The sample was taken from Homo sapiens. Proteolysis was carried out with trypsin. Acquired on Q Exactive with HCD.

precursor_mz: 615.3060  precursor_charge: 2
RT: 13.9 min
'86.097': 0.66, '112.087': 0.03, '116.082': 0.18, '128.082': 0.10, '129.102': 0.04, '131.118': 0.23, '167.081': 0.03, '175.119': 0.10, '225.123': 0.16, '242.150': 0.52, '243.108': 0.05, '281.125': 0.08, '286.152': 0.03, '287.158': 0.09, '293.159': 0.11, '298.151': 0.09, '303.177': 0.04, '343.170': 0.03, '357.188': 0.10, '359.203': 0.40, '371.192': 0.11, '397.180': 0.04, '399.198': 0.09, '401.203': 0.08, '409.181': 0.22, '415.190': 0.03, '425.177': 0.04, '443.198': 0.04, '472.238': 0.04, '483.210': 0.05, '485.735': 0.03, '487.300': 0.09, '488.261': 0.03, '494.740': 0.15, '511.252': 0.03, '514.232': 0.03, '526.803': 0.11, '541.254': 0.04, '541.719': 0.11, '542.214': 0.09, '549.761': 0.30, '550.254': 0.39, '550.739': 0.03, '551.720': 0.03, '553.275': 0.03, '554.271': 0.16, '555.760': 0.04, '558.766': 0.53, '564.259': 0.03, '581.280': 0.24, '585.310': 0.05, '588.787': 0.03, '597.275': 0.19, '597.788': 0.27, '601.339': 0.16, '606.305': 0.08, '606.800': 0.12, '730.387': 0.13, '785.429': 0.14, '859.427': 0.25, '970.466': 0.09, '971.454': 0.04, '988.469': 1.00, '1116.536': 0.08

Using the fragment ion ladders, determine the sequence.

Precursor record: m/z 615.3060 | charge 2+ | neutral mass 1228.597 Da.

Start at 19.018 (water plus a proton) and follow the y series from the C-terminus:
y1 175.119: +156.101 = R
y3 359.203: +184.084 = a gap that may be P + S (this step gives no order)
y4 487.300: +128.097 = K
y5 601.339: +114.039 = N
y6 730.387: +129.048 = E
y7 859.427: +129.040 = E
y8 988.469: +129.042 = E
y9 1116.536: +128.067 = Q
Taking the last y ion from MH+ leaves 113.07 = L/I

b ladder, starting at 1.007 for a proton, read from the N-terminus:
b2 242.150: +241.143 = a gap that may be L/I + Q (this step gives no order)
b3 371.192: +129.042 = E

Sequence with mass gaps: LQEEENK{184.084}R. Read L as L or I.

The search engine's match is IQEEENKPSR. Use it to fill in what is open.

PS accounts for the 184.084 gap (calc. 184.085).
Calculated mass 1228.605 Da; observed 1228.597 Da.

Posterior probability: 0.90
Annotated peaks: 86.097 is immonium L/I, 112.087 is immonium R-NH3, 175.119 is y1, 225.123 is b2-NH3, 242.150 is b2, 357.188 is y6-NH3^2+, 359.203 is y3, 371.192 is b3, 483.210 is b4-NH3, 485.735 is y8-H2O^2+, 487.300 is y4, 494.740 is y8^2+, 549.761 is y9-H2O^2+, 550.254 is y9-NH3^2+, 558.766 is y9^2+, 601.339 is y5, 606.305 is parent-H2O^2+, 606.800 is parent-NH3^2+, 730.387 is y6, 859.427 is y7, 970.466 is y8-H2O, 971.454 is y8-NH3, 988.469 is y8, 1116.536 is y9